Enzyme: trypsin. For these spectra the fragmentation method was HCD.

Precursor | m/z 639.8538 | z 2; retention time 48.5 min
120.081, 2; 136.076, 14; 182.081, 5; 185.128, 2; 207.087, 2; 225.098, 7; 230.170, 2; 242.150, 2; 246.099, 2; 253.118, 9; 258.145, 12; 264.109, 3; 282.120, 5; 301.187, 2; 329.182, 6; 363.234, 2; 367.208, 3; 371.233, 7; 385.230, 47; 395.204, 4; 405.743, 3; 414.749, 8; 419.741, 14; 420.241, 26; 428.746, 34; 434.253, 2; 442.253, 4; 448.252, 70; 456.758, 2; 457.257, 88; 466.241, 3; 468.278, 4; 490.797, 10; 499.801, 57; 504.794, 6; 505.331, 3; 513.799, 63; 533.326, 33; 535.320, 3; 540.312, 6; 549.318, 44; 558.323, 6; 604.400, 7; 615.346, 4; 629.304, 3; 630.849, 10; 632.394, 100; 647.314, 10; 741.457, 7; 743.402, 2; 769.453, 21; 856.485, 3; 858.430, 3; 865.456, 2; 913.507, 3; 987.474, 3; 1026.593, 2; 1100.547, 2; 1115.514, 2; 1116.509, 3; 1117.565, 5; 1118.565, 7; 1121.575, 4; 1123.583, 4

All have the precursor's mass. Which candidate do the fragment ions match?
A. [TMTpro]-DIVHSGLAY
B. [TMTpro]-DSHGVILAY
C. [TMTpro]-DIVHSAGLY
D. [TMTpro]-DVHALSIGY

Answer: A
b and y ions matched to peaks: 15 for A, 8 for B, 10 for C and 3 for D.

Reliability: very high, 99%
Marked peaks: 136.076 = imm Y, 182.081 = y1, 185.128 = int. LA, 207.087 = int. HS-H2O, 225.098 = int. HS, 242.150 = int. GLA, 253.118 = y2, 258.145 = int. SGL, 264.109 = int. HSG-H2O, 282.120 = int. HSG, 329.182 = int. SGLA, 385.230 = b4++, 395.204 = int. HSGL, 419.741 = b5-H2O++, 420.241 = b1, 428.746 = b5++, 448.252 = b6-H2O++, 457.257 = b6++, 504.794 = b7-H2O++, 505.331 = a2, 513.799 = b7++, 533.326 = b2, 540.312 = b8-H2O++, 549.318 = b8++, 604.400 = a3, 629.304 = y6-H2O, 630.849 = prec-H2O++, 632.394 = b3, 647.314 = y6, 741.457 = a4, 769.453 = b4, 856.485 = b5, 913.507 = b6, 1026.593 = b7